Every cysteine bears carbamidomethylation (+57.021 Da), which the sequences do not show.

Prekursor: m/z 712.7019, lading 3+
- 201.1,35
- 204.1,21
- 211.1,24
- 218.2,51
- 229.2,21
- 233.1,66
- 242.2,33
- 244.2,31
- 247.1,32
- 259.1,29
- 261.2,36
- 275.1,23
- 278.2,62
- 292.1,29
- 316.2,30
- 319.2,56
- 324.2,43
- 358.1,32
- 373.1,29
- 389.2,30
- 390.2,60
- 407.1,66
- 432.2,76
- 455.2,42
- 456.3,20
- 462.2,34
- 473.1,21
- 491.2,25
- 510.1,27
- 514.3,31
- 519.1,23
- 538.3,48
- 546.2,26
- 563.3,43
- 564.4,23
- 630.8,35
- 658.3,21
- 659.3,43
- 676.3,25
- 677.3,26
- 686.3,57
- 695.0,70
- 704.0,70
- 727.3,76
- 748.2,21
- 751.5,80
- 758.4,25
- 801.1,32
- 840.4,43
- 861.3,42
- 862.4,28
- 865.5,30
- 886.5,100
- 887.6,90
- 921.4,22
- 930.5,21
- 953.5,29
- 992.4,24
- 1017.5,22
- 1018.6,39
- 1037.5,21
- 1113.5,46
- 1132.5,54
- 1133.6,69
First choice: YNEEVIQFCLIGRPNVGK
Reliability: high, 99%
Runners-up: n/a
Modified residues: only the fixed ones | Calculated monoisotopic mass: 2135.0834 Da | Precursor mass error: +0.2 ppm | Bonds covered: 12 of 17 | Organism: Bacillus subtilis | Measured neutral mass: 2135.084 Da
Peak identities: 751.5: y13++; 727.3: y7; 695.0: y12++; 407.1: b3; 278.2: b2; 1113.5: y10; 840.4: y8; 630.8: y11++; 801.1: y14++; 514.3: y5; 865.5: y15++; 389.2: b3-H2O; 953.5: y9; 519.1: b4-NH3; 204.1: y2; 748.2: b6

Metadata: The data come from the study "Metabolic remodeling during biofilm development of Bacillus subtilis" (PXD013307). organism=Bacillus subtilis subsp. subtilis NCIB 3610 = ATCC 6051 = DSM 10. Peptides were produced with trypsin as the protease. The data were collected using HCD fragmentation. Fragment tolerance: 0.5 m/z.